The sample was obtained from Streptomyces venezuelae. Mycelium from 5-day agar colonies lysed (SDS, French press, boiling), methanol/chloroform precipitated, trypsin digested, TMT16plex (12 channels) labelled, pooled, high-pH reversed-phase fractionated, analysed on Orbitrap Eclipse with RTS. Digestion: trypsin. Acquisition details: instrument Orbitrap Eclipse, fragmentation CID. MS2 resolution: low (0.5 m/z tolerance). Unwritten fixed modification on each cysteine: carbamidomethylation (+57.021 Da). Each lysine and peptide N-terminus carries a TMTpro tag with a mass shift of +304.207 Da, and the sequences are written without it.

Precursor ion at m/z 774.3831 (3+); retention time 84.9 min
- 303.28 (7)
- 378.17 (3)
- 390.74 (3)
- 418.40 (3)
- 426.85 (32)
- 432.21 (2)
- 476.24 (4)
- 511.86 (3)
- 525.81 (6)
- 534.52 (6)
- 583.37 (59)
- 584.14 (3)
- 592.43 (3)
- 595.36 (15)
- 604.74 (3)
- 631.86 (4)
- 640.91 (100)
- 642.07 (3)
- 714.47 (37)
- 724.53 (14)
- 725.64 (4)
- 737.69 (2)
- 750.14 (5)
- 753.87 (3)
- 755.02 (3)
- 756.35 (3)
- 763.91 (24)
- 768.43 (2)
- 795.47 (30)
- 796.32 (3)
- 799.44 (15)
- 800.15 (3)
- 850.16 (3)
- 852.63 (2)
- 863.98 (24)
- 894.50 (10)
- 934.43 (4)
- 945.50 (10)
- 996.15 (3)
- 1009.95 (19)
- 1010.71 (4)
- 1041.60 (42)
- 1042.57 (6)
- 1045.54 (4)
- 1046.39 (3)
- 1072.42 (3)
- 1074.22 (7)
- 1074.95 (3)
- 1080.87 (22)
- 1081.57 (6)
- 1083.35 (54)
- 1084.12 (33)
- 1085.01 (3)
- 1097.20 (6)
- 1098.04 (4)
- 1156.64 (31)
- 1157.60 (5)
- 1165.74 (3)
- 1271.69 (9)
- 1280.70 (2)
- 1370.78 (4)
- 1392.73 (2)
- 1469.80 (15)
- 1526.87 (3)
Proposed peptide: FREDVVDDFVAEYEAGR, 99%
Modifications: only the fixed ones
Elemental formula: C97[13C]7H154N24[15N]2O34
Precursor mass error: -0.9 ppm
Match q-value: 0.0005
Protein match: tRNA-specific 2-thiouridylase MnmA (mnmA, A0A5P2ANV3)
Protein positions: 90-106
Protein's organism: Streptomyces venezuelae
Measured neutral mass: 2320.127 Da
Residues whose order the peaks leave open: F1-D4
Explained peaks:
303.28	y3
426.85	b4 2+
432.21	y4
583.37	b7 2+
595.36	y5
640.91	b8 2+
714.47	b9 2+
724.53	y6
725.64	y6 13C
763.91	b10 2+
795.47	y7
796.32	y7 13C
799.44	b11 2+
852.63	b4
863.98	b12 2+
894.50	y8
945.50	b13 2+
1009.95	b14 2+
1041.60	y9
1042.57	y9 13C
1045.54	b15 2+
1074.22	b16 2+
1156.64	y10
1157.60	y10 13C
1165.74	b7
1271.69	y11
1280.70	b8
1370.78	y12
1469.80	y13
1526.87	b10